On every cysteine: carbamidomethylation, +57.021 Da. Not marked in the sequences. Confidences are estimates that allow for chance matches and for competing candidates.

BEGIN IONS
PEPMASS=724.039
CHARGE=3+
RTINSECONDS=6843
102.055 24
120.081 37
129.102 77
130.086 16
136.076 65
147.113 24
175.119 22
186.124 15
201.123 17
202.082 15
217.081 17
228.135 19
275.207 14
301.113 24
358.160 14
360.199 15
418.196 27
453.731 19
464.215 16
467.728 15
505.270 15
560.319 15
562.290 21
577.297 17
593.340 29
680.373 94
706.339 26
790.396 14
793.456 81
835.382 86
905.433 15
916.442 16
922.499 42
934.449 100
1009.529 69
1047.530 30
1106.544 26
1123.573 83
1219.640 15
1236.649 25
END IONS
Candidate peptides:
* YGKDLEEVLNSELSGNFKK [0.99]
Elemental formula: C96H152N24O33
Calculated monoisotopic mass: 2169.0954 Da
Cleavages seen: 13 of 18
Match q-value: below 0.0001
Source protein: Annexin A13 (Anxa13, Q99JG3)
Precursor neutral mass: 2169.095 Da
Peak annotations: {"y(1) +K": 147.113, "y(2) +K": 275.207, "y(5) +GNF": 593.340, "y(6) +S": 680.373, "y(7) +L": 793.456, "y(8) +E": 922.499, "y(9) +S": 1009.529, "y(9)++": 505.270, "y(10) +N": 1123.573, "y(10)++": 562.290, "y(11) +L": 1236.649, "b(4)": 464.215, "b(5) +L": 577.297, "b(6) +E": 706.339, "b(7) +E": 835.382, "b(7)++": 418.196, "b(8) +V": 934.449, "b(8)++": 467.728, "b(9) +L": 1047.530, "y(1)-H2O": 129.102, "y(1)-NH3": 130.086, "y(10)-NH3": 1106.544, "y(11)-NH3": 1219.640, "b(8)-H2O": 916.442, "GK internal": 186.124, "LS internal": 201.123, "NS internal": 202.082, "SE internal": 217.081, "LN internal": 228.135, "DLE internal": 358.160, "imm E": 102.055, "imm F": 120.081, "imm Y": 136.076}

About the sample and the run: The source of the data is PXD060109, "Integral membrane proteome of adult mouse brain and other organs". Material from Mus musculus was analysed. Recorded for this sample: genotype: wild type; material: intestine; extract: integral membrane fraction (carbonate-extracted); time: adult. Proteins were digested with trypsin.